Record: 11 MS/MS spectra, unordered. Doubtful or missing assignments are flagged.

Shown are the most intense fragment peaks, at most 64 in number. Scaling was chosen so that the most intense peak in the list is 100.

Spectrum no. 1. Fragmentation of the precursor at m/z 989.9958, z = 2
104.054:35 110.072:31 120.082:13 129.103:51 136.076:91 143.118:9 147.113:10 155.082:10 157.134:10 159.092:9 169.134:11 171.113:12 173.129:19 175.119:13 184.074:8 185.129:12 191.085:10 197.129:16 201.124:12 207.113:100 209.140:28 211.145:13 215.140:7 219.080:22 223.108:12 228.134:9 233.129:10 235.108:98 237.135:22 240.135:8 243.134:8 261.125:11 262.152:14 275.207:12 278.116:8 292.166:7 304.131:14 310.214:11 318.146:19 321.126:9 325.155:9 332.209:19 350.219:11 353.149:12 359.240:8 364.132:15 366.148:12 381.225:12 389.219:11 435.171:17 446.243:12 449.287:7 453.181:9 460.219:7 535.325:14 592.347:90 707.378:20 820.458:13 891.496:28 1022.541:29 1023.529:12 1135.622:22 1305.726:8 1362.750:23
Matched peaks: 207.113 -> a2 | 235.108 -> b2 | 136.076 -> imm(Y) | 592.347 -> y5 | 129.103 -> y1-H2O | 104.054 -> imm(M) | 1022.541 -> y9 | 891.496 -> y8 | 1362.750 -> y13 | 1135.622 -> y10 | 219.080 -> MS internal | 707.378 -> y6 | 318.146 -> GPY internal | 435.171 -> b4-H2O | 535.325 -> y4 | 820.458 -> y7 | 366.148 -> b3 | 171.113 -> GL internal | 275.207 -> y2 | 185.129 -> AL internal | 446.243 -> GPYK internal | 389.219 -> PYK internal | 261.125 -> PY internal | 147.113 -> y1 | 233.129 -> PY-CO internal | 191.085 -> MS-CO internal | 155.082 -> GP internal | 157.134 -> AL-CO internal | 143.118 -> GL-CO internal | 228.134 -> GGL internal | 453.181 -> b4 | 1305.726 -> y12 | 278.116 -> YGG internal | 292.166 -> YK internal
Matches:
- AYMSYGGLLMALDGPYKK via the M+1 peak, probability 0.99
Calculated mass: 1976.9740 Da
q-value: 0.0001

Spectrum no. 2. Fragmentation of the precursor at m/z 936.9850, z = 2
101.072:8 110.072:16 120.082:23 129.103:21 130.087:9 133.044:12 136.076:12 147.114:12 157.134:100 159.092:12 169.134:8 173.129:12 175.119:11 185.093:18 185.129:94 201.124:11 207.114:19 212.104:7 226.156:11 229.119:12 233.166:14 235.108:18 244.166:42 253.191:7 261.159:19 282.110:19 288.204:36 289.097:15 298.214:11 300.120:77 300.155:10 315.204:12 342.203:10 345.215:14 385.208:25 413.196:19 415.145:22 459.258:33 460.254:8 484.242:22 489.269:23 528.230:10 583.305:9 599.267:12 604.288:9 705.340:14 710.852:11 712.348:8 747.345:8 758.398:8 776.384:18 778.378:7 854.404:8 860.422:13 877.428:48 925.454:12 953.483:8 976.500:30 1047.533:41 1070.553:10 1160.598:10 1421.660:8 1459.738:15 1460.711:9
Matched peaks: 157.134 -> a2 | 185.129 -> b2 | 300.120 -> DPS internal | 877.428 -> y9 | 244.166 -> y2 | 1047.533 -> y11 | 976.500 -> y10 | 385.208 -> y4-NH3 | 489.269 -> y5 | 415.145 -> DPSD internal | 484.242 -> PSDIA internal | 129.103 -> y1-H2O | 282.110 -> DPS-H2O internal | 776.384 -> y8 | 185.093 -> PS internal | 1459.738 -> y15 | 705.340 -> y7 | 147.114 -> y1 | 315.204 -> y3 | 173.129 -> VT-CO internal | 229.119 -> LD internal | 201.124 -> VT internal | 226.156 -> y2-H2O | 298.214 -> b3 | 300.155 -> DIA internal | 342.203 -> LLD internal | 130.087 -> y1-NH3 | 604.288 -> y6 | 712.348 -> b7
Matches:
- ALLDPSDIAVTATDSSAPK via the M+1 peak, probability 0.99
Calculated mass: 1870.9524 Da
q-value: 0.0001

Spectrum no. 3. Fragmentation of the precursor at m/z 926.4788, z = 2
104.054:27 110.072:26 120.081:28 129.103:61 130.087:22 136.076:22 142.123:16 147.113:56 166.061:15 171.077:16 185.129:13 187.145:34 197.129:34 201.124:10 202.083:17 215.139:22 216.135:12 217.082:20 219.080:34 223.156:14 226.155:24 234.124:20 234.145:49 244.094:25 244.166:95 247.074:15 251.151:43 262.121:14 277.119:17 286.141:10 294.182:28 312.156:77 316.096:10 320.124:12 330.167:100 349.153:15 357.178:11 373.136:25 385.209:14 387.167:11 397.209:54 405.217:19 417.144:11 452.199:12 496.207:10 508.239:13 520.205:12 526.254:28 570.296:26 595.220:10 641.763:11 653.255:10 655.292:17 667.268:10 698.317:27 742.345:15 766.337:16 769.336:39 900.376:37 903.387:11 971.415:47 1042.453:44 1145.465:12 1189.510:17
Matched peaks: 330.167 -> TDL internal | 244.166 -> y2 | 312.156 -> TDL-H2O internal | 129.103 -> y1-H2O | 147.113 -> y1 | 251.151 -> b2 | 698.317 -> b12^2+ | 110.072 -> imm(H) | 226.155 -> y2-H2O | 130.087 -> y1-NH3 | 136.076 -> imm(Y) | 766.337 -> b7 | 223.156 -> a2 | 452.199 -> b8^2+ | 903.387 -> b8 | 667.268 -> b6
Matches:
- LHGDDEVHLYTDLVPK via the M+1 peak, probability 0.60

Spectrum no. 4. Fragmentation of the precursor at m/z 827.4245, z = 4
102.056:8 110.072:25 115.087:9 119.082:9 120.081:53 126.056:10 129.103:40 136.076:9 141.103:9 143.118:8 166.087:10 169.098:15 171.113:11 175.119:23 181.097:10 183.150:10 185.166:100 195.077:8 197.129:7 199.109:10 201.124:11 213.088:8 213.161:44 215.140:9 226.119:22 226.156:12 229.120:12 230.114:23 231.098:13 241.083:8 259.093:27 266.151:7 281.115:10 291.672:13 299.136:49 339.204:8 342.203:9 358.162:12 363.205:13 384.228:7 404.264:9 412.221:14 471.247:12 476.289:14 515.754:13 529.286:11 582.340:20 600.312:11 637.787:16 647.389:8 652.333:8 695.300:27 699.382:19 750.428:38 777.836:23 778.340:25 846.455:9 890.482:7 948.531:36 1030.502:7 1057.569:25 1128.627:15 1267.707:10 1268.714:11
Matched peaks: 185.166 -> a2 | 213.161 -> b2 | 750.428 -> y8 | 948.531 -> y10 | 175.119 -> y1 | 582.340 -> y6 | 1128.627 -> y12-H3PO4 | 291.672 -> y6^2+ | 471.247 -> b4 | 358.162 -> VEE internal | 342.203 -> b3 | 102.056 -> imm(E) | 652.333 -> PEEPKA internal | 890.482 -> y18-H3PO4^2+ | 266.151 -> PAP internal
Matches:
- IVEEITEEEVKKPEEPKAPT[Phospho]PTPAPAAAPR via the M+2 peak, probability 0.90
Calculated mass: 3303.6640 Da

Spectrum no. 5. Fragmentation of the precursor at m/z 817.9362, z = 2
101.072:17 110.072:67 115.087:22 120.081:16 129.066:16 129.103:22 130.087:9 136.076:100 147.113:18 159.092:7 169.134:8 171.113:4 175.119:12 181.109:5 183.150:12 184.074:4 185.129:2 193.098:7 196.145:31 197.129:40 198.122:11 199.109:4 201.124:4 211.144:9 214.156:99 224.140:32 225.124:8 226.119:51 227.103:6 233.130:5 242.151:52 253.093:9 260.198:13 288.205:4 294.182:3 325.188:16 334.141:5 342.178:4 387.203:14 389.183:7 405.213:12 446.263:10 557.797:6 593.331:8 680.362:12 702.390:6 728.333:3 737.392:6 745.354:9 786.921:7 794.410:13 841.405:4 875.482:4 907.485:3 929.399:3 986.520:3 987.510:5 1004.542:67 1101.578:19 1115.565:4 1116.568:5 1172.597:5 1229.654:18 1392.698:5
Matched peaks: 136.076 -> imm(Y) | 214.156 -> a2 | 1004.542 -> y9 | 242.151 -> b2 | 226.119 -> PQ internal | 224.140 -> b2-H2O | 129.103 -> y1-H2O | 1229.654 -> y11 | 147.113 -> y1 | 101.072 -> a1 | 325.188 -> PLN internal | 120.081 -> imm(F) | 387.203 -> b3-H2O | 794.410 -> y7 | 260.198 -> y2 | 183.150 -> PL-CO internal | 680.362 -> y6 | 405.213 -> b3 | 198.122 -> PQ-CO internal | 446.263 -> y4 | 211.144 -> PL internal | 130.087 -> y1-NH3 | 593.331 -> y5 | 225.124 -> b2-NH3 | 389.183 -> YPQ internal | 557.797 -> y10-H2O^2+ | 987.510 -> y9-NH3 | 1116.568 -> y10-NH3 13C | 334.141 -> FGE internal | 1392.698 -> y12 | 1115.565 -> y10-NH3 | 986.520 -> y9-H2O | 907.485 -> y8
Matches:
- QIYPQPLNSFGELK via the M+1 peak, probability 0.99
Calculated mass: 1632.8512 Da
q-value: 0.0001

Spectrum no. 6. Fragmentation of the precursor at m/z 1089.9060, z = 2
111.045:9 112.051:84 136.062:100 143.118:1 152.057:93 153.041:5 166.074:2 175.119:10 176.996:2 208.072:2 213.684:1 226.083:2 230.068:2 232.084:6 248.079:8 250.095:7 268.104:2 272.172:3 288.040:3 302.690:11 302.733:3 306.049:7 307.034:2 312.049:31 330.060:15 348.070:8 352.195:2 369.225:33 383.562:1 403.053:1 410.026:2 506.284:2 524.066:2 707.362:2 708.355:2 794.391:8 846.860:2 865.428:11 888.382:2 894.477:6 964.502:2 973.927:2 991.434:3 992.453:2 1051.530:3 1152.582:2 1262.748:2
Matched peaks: 369.225 -> y3 | 865.428 -> y8 | 175.119 -> y1 | 794.391 -> y7 | 1051.530 -> y10 | 272.172 -> y2 | 352.195 -> y3-NH3 | 964.502 -> y9 | 707.362 -> y6 | 506.284 -> y4 | 1152.582 -> y11
Matches:
- S[Phospho]TTGSDS[Phospho]DDTSVASSNHPPR via the M+1 peak, probability 0.45
- S[Phospho]TTGS[Phospho]DSDDTSVASSNHPPR via the M+1 peak, probability 0.15
- ST[Phospho]TGSDS[Phospho]DDTSVASSNHPPR via the M+1 peak, probability 0.10
- STT[Phospho]GSDS[Phospho]DDTSVASSNHPPR via the M+1 peak, probability 0.05

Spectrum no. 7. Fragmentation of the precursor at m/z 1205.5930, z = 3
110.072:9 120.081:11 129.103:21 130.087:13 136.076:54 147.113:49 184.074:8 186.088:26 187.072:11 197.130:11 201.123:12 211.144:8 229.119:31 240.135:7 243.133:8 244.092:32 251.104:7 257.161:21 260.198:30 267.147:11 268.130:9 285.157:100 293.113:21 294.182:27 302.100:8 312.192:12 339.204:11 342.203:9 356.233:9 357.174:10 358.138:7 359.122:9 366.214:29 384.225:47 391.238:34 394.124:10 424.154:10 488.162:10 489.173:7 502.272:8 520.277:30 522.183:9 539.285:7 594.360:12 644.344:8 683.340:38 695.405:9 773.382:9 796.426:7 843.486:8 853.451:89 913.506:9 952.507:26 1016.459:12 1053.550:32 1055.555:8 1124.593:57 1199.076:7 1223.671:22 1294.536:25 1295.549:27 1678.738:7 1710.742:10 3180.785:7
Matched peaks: 285.157 -> b3 | 853.451 -> y7 | 1124.593 -> y10 | 136.076 -> imm(Y) | 147.113 -> y1 | 384.225 -> b4 | 683.340 -> y5 | 391.238 -> y3 | 1053.550 -> y9 | 244.092 -> NE internal | 229.119 -> DL internal | 520.277 -> y4 | 260.198 -> y2 | 366.214 -> b4-H2O | 294.182 -> PLT-H2O internal | 952.507 -> y8 | 186.088 -> b2 | 1223.671 -> y11 | 293.113 -> YE internal | 257.161 -> a3 | 129.103 -> y1-H2O | 130.087 -> y1-NH3 | 594.360 -> b6 | 312.192 -> PLT internal | 201.123 -> TV internal | 267.147 -> b3-H2O | 197.130 -> VP internal | 120.081 -> imm(F) | 187.072 -> DA internal | 357.174 -> IDAG internal | 424.154 -> YEM internal | 394.124 -> DYD internal | 913.506 -> b9 | 342.203 -> DLI internal | 359.122 -> DAGD internal | 695.405 -> b7 | 522.183 -> QDYD internal | 268.130 -> b3-NH3 | 211.144 -> PL internal | 302.100 -> GDE internal | 644.344 -> PLTFAN internal | 502.272 -> y4-H2O | 796.426 -> y6
Matches:
- QGVVPLTFANEQDYDLIDAGDEVATVGLYEMLK via the M+1 peak, probability 0.80
- QGVVPLTFAN[Deamidated]EQDYDLIDAGDEVATVGLYEMLK, probability 0.15

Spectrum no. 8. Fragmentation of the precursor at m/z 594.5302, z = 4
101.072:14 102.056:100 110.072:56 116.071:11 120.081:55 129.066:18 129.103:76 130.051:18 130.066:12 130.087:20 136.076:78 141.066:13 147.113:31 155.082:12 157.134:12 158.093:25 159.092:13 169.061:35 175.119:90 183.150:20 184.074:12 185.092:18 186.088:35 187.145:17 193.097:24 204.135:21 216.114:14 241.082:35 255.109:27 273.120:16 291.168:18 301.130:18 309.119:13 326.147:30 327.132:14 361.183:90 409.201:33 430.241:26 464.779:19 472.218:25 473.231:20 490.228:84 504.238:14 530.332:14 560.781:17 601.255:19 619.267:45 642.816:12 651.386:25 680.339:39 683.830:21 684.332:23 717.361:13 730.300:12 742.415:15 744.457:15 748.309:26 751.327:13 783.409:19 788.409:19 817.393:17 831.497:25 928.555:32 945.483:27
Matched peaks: 102.056 -> imm(E) | 175.119 -> y1 | 361.183 -> y3 | 490.228 -> y4 | 136.076 -> imm(Y) | 110.072 -> imm(H) | 619.267 -> y5 | 186.088 -> b2 | 169.061 -> b2-NH3 | 326.147 -> b4-H2O | 255.109 -> b3-H2O | 748.309 -> y6 | 158.093 -> a2 | 472.218 -> y4-H2O | 684.332 -> b12-H2O^2+ 13C | 683.830 -> b12-H2O^2+ | 601.255 -> y5-H2O | 301.130 -> y5-H2O^2+ | 560.781 -> b10^2+ | 273.120 -> b3 | 101.072 -> imm(Q) | 327.132 -> b4-NH3 | 504.238 -> b9^2+ | 159.092 -> imm(W) | 730.300 -> y6-H2O
Matches:
- GQSAPWKDHLYTLEEEEGER via the M+1 peak, probability 0.90
Calculated mass: 2373.0873 Da
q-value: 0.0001

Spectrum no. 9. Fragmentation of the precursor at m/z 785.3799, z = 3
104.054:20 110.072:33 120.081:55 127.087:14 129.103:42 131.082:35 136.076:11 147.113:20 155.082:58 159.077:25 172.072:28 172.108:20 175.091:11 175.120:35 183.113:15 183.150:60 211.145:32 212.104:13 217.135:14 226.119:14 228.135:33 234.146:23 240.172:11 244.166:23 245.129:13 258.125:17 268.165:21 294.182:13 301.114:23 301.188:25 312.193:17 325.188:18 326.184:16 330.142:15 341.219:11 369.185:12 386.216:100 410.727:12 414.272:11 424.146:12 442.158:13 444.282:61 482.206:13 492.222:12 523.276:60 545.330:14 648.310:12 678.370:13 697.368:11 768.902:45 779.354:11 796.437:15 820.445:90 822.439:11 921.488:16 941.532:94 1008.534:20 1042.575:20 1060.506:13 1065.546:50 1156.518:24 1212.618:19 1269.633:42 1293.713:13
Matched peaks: 386.216 -> y3 | 820.445 -> y7 | 523.276 -> y4 | 155.082 -> PG internal | 120.081 -> imm(F) | 1065.546 -> y10 | 768.902 -> y15^2+ | 1269.633 -> y12 | 131.082 -> a2 | 175.120 -> y1 | 110.072 -> imm(H) | 228.135 -> LGG internal | 159.077 -> b2 | 268.165 -> PGL internal | 104.054 -> imm(M) | 1008.534 -> y9 | 1212.618 -> y11 | 325.188 -> PGLG internal | 921.488 -> y8 | 127.087 -> PG-CO internal | 442.158 -> b5-H2O | 212.104 -> PN internal | 369.185 -> y3-NH3 | 410.727 -> y7^2+
Matches:
- SAN[Deamidated]GELGGMPGLGFGSTPSIHPNR, probability 0.60
- SANGELGGMPGLGFGSTPSIHPNR via the M+1 peak, probability 0.30

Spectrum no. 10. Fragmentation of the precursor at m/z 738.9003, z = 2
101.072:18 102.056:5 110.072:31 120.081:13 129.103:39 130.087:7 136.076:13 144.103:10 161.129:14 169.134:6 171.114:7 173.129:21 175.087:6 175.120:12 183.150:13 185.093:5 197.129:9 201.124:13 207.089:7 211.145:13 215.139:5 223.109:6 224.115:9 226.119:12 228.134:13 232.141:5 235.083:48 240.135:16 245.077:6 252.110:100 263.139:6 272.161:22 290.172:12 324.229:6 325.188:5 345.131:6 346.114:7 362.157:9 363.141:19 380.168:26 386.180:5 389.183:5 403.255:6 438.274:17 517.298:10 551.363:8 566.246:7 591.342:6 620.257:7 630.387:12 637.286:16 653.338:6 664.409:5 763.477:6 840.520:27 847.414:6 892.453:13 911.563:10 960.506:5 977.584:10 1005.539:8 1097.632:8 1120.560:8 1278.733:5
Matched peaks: 252.110 -> b2 | 235.083 -> b2-NH3 | 129.103 -> y1-H2O | 110.072 -> imm(H) | 840.520 -> y7 | 380.168 -> b3 | 272.161 -> y2-H2O | 363.141 -> b3-NH3 | 101.072 -> imm(Q) | 438.274 -> PILN internal | 637.286 -> b5 | 183.150 -> PI-CO internal | 211.145 -> PI internal | 228.134 -> LN internal | 290.172 -> y2 | 630.387 -> y5 | 911.563 -> y8 | 517.298 -> y4 | 362.157 -> b3-H2O | 224.115 -> a2 | 1097.632 -> y9 | 130.087 -> y1-NH3 | 566.246 -> b4 | 620.257 -> b5-NH3 | 324.229 -> PIL internal | 847.414 -> b7 | 403.255 -> y3 | 386.180 -> QWA internal | 960.506 -> b8
Matches:
- NHQWAPILNIE[Methyl]K, probability 0.90
Calculated mass: 1475.7885 Da
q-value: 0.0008

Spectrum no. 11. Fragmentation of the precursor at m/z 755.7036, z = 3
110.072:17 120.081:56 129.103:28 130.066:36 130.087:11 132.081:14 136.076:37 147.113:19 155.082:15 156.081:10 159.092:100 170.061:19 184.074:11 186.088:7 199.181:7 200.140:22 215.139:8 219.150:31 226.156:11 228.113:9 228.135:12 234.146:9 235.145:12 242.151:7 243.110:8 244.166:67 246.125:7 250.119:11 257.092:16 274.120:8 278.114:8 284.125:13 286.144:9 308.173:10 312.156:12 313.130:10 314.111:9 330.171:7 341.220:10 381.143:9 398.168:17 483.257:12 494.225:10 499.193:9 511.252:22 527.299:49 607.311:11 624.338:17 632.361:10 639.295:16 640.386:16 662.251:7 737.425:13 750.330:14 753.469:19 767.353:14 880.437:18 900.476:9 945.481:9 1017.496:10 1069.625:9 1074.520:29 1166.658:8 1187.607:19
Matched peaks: 159.092 -> imm(W) | 136.076 -> imm(Y) | 1074.520 -> y11 | 129.103 -> y1-H2O | 147.113 -> y1 | 1187.607 -> y12 | 880.437 -> y9 | 110.072 -> imm(H) | 639.295 -> y7 | 750.330 -> y8-NH3 | 767.353 -> y8 | 130.087 -> y1-NH3 | 1017.496 -> y10 | 308.173 -> LGH internal | 313.130 -> b3-H2O | 499.193 -> b5-NH3 | 234.146 -> y2 | 243.110 -> GAN internal | 274.120 -> b2 | 246.125 -> a2 | 662.251 -> b6-NH3
Matches:
- WSGANYVDAILGHIQSGSSSSK via the M+1 peak, probability 0.90
Calculated mass: 2263.0869 Da
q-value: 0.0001

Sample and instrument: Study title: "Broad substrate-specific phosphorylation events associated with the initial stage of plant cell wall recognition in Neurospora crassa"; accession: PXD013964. Sample organism: Neurospora crassa. Digestion of the proteins employed trypsin. What were the spectra measured on? Q Exactive.